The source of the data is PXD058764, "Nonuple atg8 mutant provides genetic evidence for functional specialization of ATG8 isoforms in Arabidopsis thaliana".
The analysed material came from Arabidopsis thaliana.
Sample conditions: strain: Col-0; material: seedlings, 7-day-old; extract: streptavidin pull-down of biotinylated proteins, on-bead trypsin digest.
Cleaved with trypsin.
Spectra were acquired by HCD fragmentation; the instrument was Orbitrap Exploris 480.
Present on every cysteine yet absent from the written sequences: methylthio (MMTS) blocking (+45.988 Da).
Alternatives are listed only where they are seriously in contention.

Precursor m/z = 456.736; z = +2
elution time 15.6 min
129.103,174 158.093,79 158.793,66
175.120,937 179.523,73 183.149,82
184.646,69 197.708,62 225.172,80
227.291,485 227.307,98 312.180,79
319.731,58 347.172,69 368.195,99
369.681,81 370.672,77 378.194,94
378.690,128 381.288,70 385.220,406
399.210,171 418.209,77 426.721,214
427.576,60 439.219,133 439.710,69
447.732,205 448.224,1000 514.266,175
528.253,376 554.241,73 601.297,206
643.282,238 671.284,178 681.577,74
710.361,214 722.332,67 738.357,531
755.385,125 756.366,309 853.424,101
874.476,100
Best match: RLDESHR
Confidence in the match: very high, 99%
PTMs: none
Intensity explained: 65%
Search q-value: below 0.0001
Observed mass: 911.457 Da
Order not shown by the fragments: none
Marked peaks: 158.093 is y1-NH3; 175.120 is y1; 312.180 is y2; 368.195 is b3-NH3; 369.681 is b6(2+); 378.690 is y6(2+); 385.220 is b3; 399.210 is y3; 447.732 is parent-H2O(2+); 448.224 is parent-NH3(2+); 514.266 is b4; 528.253 is y4; 601.297 is b5; 643.282 is y5; 710.361 is a6; 738.357 is b6; 756.366 is y6